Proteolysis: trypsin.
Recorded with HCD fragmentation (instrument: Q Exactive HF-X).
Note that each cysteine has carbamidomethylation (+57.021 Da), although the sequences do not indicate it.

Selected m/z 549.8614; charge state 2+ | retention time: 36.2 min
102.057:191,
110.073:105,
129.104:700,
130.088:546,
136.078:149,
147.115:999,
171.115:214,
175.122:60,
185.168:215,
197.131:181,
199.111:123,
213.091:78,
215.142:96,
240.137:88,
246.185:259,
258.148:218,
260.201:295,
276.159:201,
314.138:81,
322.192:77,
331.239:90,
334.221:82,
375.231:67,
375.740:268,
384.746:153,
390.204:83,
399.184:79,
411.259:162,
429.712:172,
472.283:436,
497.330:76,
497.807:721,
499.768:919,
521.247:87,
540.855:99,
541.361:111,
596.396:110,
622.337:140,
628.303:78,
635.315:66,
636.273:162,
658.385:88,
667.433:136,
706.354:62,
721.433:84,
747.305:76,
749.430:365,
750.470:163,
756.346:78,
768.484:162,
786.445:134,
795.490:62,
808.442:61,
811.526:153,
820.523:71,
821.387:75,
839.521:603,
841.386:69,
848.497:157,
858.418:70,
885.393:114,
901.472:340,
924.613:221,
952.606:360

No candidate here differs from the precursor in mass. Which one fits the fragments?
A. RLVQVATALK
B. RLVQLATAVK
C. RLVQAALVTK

A; RLVQVATALK.

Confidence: 0.99
Explained peaks:
y1-H2O 129.10
y1-NH3 130.09
y1 147.12
y2 260.20
y3 331.24
b6 2+ 334.22
b7-H2O 2+ 375.74
b7 2+ 384.75
b8-H2O 2+ 411.26
b4 497.33
prec-H2O 2+ 540.86
prec-H2O 2+ iso1 541.36
b5 596.40
b6 667.43
b7-H2O 750.47
b7 768.48
a8 811.53
b8 839.52
a9 924.61
b9 952.61
Likely co-fragmented peptide: NFHLDEEQDMNEK (3+, m/z 550.24): y2 276.16, y3 390.20, b3 399.18, y4 521.25, y5 636.27, b6 756.35